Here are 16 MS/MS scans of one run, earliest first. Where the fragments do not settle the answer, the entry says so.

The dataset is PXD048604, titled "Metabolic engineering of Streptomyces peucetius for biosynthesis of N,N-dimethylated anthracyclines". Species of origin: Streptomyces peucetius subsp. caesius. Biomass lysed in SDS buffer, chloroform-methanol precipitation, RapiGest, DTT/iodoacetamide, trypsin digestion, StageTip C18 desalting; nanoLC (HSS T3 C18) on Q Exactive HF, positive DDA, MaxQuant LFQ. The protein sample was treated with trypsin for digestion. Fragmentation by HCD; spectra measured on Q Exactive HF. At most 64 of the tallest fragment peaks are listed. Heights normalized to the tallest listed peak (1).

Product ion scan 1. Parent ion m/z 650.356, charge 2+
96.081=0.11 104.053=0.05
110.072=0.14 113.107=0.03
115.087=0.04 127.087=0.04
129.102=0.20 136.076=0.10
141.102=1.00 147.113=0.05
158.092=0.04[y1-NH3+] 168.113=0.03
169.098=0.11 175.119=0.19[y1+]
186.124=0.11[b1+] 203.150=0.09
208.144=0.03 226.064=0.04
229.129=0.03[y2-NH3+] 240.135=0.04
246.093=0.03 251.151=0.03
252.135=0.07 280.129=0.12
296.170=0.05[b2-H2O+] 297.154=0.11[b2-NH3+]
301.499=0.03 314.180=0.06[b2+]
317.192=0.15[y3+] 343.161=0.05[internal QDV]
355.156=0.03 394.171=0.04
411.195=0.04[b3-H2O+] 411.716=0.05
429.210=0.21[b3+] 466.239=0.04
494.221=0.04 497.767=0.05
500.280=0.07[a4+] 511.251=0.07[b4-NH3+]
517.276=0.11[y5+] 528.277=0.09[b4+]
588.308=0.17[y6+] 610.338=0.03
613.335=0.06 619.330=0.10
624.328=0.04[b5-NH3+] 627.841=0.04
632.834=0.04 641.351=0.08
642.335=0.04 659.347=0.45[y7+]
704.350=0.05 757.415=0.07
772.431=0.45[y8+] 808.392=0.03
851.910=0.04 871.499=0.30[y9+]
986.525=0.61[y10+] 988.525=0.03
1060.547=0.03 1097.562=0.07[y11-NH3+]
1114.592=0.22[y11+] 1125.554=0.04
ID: (+57.02)-KQDVIAAAEAAR
Conf.: 85%
Competing matches: K(+57.02)QDVIAAAEAAR (confidence 5%)
Positional isomers that this scan does not fully resolve.
Molecular formula: C54H94N18O19
Backbone bonds with an ion: 9 of 11

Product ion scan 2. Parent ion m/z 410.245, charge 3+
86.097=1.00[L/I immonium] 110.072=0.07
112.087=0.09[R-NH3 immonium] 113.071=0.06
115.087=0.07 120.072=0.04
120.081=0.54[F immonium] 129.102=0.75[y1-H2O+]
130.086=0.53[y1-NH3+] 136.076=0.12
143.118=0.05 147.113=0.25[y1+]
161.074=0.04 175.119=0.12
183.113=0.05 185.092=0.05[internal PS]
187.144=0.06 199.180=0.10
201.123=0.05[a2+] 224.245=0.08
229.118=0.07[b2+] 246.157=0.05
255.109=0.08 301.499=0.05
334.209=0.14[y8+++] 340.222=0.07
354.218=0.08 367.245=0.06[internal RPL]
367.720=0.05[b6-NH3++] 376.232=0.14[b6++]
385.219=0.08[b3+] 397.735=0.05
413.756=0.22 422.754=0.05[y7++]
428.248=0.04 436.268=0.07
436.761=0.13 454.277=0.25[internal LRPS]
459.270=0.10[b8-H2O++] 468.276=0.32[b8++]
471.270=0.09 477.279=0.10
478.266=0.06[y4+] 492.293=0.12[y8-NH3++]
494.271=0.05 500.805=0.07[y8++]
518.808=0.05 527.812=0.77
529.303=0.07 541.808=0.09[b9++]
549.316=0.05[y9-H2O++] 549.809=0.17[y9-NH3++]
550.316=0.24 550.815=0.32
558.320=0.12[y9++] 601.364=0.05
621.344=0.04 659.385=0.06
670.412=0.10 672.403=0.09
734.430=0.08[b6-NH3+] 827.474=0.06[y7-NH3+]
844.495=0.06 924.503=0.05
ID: IDRPLRPSFK
Conf.: 99%
Molecular formula: C56H93N17O14
Backbone bonds with an ion: 6 of 9
Species: Streptomyces peucetius

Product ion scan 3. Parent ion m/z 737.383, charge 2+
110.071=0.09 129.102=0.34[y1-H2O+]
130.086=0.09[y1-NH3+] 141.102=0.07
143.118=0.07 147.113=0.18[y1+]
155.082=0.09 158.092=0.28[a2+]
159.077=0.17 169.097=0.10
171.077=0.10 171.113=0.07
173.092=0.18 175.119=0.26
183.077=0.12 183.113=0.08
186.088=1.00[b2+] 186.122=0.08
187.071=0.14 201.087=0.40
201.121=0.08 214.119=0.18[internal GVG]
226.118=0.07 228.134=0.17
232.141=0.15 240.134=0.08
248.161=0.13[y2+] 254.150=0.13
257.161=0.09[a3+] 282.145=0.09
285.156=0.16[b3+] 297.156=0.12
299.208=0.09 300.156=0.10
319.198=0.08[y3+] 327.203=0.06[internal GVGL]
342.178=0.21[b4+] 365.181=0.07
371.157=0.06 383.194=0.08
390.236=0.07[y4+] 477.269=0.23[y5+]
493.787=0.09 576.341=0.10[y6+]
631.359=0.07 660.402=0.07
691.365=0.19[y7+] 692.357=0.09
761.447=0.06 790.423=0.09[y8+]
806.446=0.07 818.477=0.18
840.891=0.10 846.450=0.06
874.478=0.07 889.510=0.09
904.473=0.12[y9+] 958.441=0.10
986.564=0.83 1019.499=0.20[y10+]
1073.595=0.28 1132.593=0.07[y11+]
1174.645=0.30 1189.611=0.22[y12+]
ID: (+57.02)-AGVGLDNVDVSAATK
Conf.: 75%

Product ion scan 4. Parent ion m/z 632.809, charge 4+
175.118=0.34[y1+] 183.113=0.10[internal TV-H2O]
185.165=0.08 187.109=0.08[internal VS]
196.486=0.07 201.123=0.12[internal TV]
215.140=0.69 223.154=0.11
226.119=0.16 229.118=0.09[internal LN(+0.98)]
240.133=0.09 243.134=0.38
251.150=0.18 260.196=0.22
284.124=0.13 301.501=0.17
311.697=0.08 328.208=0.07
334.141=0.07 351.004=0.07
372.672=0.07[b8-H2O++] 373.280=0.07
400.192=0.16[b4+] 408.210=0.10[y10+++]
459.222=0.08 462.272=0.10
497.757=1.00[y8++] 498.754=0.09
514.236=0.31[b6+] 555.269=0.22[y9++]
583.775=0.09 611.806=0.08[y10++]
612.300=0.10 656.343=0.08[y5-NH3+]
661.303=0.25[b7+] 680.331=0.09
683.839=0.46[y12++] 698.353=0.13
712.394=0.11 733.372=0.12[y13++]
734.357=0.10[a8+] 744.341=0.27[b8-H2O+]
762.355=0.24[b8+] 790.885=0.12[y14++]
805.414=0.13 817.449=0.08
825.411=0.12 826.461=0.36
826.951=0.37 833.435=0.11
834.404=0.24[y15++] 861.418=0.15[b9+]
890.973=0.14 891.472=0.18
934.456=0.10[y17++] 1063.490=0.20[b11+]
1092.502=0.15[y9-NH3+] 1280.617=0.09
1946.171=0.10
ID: RGADGGFTVSDVGSLN(+0.98)GTYVNRER
Conf.: 98%
Molecular formula: C105H166N34O39
Backbone bonds with an ion: 12 of 23
Species: Streptomyces peucetius

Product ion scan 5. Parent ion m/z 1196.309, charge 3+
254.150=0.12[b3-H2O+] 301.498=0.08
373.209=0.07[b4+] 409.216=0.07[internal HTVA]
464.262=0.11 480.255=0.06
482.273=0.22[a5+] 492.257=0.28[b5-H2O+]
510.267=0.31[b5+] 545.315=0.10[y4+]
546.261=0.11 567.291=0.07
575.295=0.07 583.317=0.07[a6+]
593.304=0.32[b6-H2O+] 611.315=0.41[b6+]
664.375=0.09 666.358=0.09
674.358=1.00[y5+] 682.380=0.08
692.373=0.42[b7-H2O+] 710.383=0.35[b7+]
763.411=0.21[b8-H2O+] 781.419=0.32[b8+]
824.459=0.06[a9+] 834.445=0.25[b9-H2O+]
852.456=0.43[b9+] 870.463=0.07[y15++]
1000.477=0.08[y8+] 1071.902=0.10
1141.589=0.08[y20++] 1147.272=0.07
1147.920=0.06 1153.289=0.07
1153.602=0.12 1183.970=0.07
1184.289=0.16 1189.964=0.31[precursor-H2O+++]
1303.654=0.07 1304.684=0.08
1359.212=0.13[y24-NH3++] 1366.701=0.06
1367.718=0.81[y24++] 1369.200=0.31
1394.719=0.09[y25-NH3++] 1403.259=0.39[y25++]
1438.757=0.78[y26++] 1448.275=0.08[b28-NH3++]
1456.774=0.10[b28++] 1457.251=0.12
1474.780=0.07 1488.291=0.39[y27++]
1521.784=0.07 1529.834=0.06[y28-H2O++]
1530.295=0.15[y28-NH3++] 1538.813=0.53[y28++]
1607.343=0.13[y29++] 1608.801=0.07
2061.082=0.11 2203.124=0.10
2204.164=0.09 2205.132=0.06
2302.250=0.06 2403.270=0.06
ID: GTLTHTVAAPIEIVKGEEGVLNVTRPNDERQNK picked at isotope +1
Conf.: 90%
Molecular formula: C153H257N47O52
Backbone bonds with an ion: 11 of 32
Species: Streptomyces peucetius

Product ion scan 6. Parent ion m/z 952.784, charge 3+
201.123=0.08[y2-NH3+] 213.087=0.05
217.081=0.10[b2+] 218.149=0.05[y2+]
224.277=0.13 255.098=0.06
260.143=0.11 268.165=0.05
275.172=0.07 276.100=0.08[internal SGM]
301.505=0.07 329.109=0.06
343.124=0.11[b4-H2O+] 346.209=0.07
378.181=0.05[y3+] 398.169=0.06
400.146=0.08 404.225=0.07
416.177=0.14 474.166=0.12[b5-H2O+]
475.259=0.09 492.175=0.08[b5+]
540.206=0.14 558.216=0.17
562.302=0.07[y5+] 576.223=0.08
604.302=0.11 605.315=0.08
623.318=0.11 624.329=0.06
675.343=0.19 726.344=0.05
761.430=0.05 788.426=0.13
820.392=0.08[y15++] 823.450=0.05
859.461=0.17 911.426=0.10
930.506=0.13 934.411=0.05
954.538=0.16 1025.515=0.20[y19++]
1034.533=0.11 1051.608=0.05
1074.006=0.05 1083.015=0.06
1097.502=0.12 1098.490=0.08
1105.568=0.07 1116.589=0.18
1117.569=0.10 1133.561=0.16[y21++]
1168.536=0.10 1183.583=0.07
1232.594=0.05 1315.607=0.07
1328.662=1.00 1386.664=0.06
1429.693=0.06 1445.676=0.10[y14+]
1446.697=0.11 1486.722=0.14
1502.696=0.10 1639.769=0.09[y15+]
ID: SESGMVTDPITVH(+57.02)PDATLAEADALC(+57.02)AK
Conf.: 10%
Competing matches: SESGMVTDPITVHPDATLAE(+57.02)ADALC(+57.02)AK (confidence 10%); SESGMVTDPITVHPDATLAEAD(+57.02)ALC(+57.02)AK (confidence 10%); SESGMVTDPITVHPD(+57.02)ATLAEADALC(+57.02)AK (confidence 5%)
Positional isomers that this scan does not fully resolve.

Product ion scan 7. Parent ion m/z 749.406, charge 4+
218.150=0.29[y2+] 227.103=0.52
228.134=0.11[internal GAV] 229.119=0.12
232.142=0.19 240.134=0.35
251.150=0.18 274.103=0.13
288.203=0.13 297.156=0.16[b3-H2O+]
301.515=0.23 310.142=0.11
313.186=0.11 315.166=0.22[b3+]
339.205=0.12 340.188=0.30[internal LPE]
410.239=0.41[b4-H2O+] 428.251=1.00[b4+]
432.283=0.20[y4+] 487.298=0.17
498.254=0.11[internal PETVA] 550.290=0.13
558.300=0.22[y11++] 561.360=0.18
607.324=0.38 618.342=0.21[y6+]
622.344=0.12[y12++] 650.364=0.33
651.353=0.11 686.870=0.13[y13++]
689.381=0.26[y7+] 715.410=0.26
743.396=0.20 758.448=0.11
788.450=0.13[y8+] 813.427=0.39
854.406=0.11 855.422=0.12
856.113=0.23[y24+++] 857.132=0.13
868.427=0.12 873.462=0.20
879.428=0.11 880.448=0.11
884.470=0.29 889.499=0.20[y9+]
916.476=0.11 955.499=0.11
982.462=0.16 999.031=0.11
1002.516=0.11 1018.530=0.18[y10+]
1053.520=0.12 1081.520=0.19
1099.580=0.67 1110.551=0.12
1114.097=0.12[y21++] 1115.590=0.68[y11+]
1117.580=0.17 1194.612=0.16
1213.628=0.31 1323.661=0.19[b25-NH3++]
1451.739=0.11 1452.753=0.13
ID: DAKLPELFTEHGAVIEKPETVAADTIAK picked at isotope +1
Conf.: 90%
Molecular formula: C134H217N33O44
Backbone bonds with an ion: 13 of 27

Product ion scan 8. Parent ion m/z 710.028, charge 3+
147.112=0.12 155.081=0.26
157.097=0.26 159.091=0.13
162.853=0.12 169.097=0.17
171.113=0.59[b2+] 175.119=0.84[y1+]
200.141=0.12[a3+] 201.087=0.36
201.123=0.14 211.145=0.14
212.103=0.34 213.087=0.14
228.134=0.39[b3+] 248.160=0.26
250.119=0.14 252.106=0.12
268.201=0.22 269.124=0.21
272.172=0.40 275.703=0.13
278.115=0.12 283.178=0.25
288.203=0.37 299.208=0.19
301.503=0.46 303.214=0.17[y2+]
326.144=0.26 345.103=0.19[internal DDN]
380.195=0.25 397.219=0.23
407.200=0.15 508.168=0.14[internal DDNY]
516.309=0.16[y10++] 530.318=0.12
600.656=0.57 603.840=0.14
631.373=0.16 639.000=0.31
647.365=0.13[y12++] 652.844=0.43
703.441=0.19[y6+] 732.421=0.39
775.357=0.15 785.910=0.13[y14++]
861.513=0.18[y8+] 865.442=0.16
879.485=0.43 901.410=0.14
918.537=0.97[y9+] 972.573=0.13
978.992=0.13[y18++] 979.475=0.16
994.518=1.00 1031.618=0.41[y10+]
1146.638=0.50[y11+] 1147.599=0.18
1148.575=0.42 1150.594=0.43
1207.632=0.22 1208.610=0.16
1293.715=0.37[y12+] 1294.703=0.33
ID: AVGVDDNYFDLGGTSLSIKR picked at isotope +1
Conf.: 70%
Competing matches: AVGVDDN(+0.98)YFDLGGTSLSIKR (confidence 20%)
The 1 Da shift has two readings: isotope or deamidation.

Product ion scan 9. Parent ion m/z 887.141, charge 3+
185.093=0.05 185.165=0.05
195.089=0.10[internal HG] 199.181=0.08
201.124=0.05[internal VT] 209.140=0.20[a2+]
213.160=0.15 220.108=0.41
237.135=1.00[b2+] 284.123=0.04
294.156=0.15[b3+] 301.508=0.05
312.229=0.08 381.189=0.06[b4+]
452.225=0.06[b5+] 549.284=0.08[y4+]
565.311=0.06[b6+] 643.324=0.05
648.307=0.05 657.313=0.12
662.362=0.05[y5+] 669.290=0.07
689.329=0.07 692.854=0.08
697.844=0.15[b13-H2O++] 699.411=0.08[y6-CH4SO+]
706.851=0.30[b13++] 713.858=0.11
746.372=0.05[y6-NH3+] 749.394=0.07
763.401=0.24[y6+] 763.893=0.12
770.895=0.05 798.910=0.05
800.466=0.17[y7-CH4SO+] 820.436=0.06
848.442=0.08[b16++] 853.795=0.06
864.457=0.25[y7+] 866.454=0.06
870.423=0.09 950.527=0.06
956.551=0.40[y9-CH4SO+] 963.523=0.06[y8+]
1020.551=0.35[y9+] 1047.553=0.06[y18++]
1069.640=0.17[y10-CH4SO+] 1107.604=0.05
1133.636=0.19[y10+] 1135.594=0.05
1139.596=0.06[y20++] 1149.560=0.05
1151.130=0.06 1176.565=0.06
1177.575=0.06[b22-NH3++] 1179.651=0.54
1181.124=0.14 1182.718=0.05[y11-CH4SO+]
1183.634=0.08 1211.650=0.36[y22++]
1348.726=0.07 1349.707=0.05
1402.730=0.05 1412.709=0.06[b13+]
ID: VHGSALFERGETQILGVTTLNM(+15.99)LR picked at isotope +1
Conf.: 99%
Molecular formula: C115H192N34O36S
Backbone bonds with an ion: 13 of 23
Species: Streptomyces peucetius

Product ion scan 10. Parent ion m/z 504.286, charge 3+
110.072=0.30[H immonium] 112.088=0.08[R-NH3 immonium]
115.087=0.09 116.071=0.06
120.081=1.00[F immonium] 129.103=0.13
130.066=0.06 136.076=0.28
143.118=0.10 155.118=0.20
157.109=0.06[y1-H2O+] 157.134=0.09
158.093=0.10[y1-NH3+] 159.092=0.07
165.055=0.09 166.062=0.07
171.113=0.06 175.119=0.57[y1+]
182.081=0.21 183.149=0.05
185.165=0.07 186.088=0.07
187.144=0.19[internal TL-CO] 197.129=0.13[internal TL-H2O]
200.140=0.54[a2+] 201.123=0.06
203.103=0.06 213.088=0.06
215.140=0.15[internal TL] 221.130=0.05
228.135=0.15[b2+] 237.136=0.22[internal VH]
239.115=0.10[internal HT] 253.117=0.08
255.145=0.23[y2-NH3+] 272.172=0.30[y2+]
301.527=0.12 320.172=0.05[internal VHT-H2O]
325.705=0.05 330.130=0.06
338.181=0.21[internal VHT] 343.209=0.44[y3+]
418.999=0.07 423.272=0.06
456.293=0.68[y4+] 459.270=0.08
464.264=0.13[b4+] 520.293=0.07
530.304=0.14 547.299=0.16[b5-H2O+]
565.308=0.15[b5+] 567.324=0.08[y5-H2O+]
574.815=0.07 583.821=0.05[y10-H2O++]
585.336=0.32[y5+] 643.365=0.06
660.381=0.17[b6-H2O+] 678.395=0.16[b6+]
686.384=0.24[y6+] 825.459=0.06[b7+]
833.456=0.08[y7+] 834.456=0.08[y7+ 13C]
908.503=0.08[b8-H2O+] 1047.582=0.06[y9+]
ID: (+57.02)-GIVHTLFTEIAPR
Conf.: 70%

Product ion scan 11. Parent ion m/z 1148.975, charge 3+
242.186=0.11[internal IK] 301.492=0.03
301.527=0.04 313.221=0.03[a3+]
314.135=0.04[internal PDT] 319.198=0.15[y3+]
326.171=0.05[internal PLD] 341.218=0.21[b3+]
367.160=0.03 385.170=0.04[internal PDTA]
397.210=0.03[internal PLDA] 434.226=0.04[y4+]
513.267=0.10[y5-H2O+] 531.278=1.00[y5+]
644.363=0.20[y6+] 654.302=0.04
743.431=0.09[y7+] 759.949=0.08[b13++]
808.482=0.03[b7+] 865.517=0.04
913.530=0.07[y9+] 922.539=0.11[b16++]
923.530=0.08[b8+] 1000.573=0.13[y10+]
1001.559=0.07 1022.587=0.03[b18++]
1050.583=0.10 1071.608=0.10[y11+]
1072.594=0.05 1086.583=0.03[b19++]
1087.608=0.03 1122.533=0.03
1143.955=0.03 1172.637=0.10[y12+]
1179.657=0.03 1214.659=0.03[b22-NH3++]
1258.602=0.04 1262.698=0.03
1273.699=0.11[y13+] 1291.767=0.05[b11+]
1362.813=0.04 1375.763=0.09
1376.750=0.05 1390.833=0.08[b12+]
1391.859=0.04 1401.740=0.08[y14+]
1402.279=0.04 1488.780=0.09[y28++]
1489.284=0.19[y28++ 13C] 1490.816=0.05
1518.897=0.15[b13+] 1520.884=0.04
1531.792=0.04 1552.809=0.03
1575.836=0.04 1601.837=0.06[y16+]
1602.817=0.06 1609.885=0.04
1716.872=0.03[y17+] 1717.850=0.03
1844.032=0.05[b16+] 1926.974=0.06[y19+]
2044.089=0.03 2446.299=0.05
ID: (+57.02)-VAIKPLEDRIVVQPLDAEQTTASGLVIPDTAK
Conf.: 65%

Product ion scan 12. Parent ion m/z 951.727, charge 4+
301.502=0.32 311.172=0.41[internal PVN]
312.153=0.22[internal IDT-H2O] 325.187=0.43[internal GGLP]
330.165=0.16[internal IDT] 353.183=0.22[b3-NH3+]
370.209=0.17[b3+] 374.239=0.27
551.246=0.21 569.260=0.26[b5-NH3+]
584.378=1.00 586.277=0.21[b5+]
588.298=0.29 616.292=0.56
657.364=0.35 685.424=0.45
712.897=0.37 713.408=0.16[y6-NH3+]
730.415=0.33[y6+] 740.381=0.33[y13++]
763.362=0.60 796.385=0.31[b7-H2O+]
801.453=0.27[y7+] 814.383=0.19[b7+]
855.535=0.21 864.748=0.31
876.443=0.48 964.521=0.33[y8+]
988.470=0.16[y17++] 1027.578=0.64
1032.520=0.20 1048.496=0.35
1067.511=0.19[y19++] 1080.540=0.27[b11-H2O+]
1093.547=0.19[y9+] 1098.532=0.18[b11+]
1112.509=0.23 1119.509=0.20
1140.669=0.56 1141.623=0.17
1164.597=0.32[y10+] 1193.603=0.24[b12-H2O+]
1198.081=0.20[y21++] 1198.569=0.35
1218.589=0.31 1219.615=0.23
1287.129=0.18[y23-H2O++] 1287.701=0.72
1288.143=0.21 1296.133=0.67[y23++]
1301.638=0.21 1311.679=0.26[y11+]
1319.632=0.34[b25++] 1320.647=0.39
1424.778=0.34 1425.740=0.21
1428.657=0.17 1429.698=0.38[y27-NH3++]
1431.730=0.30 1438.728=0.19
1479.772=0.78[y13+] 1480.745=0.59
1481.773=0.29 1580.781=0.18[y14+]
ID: QQIDTIDIGGGLPVNFASEEHTPAFAEYAGQLKER picked at isotope +2
Conf.: 90%
Molecular formula: C168H257N45O56
Backbone bonds with an ion: 16 of 34

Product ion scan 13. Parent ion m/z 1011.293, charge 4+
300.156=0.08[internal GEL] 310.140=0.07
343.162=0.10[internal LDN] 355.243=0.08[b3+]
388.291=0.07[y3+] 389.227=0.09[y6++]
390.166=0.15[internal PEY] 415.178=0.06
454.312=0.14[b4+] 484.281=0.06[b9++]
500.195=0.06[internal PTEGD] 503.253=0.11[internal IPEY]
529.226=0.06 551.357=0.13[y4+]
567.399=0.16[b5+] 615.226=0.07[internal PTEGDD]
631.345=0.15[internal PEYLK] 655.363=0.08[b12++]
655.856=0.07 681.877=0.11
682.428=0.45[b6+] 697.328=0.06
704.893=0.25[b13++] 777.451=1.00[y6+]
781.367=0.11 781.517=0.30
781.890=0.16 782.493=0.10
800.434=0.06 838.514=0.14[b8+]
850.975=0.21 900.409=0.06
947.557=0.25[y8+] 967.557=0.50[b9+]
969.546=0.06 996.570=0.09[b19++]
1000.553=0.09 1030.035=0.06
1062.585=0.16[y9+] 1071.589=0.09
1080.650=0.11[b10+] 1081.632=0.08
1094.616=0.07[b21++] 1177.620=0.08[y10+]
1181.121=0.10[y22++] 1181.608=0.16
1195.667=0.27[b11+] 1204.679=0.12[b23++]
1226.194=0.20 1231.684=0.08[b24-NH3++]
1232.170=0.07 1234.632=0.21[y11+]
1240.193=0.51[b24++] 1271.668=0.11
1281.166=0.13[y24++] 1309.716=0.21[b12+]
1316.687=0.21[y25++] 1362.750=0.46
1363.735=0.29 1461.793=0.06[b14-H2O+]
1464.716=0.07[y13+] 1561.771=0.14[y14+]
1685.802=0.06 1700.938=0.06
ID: RVVVLDVGELDNVASLGVRPVGYAPTEGDDGIPEYLKK picked at isotope +2
Conf.: 99%
Molecular formula: C180H291N47O58
Backbone bonds with an ion: 24 of 37

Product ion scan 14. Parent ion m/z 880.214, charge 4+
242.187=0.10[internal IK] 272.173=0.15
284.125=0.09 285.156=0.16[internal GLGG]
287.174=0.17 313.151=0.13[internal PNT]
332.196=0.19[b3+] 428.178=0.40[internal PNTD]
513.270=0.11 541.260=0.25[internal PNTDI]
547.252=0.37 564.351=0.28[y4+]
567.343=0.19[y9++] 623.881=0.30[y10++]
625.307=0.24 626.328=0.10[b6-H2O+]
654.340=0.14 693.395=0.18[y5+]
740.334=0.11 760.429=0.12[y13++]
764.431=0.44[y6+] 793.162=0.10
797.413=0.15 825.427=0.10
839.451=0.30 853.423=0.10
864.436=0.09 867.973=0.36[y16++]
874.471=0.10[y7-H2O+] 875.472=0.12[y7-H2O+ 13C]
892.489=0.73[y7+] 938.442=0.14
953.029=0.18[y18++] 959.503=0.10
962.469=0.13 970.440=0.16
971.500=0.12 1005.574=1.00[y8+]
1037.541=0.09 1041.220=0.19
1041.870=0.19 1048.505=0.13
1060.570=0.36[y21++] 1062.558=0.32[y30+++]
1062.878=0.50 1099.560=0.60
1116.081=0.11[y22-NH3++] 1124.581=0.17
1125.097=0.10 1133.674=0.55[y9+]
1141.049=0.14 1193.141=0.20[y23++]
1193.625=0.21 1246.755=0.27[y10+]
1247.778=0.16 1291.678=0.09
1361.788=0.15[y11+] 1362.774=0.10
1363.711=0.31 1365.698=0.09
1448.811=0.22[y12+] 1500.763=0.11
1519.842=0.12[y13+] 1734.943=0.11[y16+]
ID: FALPNTDILM(+15.99)HQGSAGLGGTASDIKIQAEYLLR picked at isotope +1
Conf.: 95%
Molecular formula: C155H250N42O49S
Backbone bonds with an ion: 15 of 32
Species: Streptomyces peucetius

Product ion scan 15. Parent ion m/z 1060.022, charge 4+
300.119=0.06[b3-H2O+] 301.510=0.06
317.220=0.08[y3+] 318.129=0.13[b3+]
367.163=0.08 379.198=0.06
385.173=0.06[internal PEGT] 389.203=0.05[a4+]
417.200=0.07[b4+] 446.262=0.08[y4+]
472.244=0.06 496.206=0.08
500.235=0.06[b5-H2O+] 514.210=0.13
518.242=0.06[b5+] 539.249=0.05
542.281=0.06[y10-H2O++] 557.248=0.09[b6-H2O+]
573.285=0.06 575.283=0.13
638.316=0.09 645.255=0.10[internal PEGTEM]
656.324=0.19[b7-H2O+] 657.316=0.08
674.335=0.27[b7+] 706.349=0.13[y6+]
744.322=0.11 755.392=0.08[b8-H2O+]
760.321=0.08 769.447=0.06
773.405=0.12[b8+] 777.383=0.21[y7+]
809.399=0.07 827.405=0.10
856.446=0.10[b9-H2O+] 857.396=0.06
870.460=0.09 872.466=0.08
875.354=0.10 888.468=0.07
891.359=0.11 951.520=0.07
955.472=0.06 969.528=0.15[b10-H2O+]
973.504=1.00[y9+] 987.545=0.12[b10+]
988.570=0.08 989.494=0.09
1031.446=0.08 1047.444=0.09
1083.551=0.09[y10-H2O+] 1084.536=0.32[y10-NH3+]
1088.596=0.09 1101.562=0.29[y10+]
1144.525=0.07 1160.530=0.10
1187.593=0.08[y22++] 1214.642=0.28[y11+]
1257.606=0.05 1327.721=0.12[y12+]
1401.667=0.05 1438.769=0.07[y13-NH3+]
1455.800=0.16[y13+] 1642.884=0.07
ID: TTDVTGVVTLPEGTEMVMPGDNTTM(+15.99)SVQLIQPVAMEEGLK picked at isotope +2
Conf.: 55%
Competing matches: TTDVTGVVTLPEGTEM(+15.99)VMPGDNTTMSVQLIQPVAMEEGLK picked at isotope +2 (confidence 15%); TTDVTGVVTLPEGTEMVM(+15.99)PGDNTTMSVQLIQPVAMEEGLK picked at isotope +2 (confidence 15%)
Positional isomers that this scan does not fully resolve.
Species: Streptomyces peucetius

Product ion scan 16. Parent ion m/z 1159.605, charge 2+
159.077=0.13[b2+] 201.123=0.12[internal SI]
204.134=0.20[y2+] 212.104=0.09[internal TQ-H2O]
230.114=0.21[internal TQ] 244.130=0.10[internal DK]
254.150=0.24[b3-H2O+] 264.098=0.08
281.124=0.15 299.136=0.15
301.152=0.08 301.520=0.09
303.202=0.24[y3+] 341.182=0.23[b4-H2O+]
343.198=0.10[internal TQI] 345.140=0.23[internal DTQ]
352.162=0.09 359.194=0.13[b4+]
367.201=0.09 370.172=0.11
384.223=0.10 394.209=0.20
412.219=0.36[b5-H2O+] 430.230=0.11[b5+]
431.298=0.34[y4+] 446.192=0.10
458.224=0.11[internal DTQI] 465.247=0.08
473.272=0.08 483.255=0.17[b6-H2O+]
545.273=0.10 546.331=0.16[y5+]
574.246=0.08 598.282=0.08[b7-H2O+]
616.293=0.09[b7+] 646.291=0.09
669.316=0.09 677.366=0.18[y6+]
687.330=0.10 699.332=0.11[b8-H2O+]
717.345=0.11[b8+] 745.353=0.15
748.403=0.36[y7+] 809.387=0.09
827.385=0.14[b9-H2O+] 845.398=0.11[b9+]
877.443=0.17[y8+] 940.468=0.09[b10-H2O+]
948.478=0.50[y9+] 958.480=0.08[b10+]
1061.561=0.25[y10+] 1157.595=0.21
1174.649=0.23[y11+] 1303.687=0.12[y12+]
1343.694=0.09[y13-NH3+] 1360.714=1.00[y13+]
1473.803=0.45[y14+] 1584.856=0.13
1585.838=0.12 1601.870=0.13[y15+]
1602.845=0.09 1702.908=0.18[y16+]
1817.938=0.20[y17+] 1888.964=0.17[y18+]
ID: ASISAADTQIGELIAEAMDKVGK
Conf.: 99%
Molecular formula: C98H168N26O36S
Backbone bonds with an ion: 19 of 22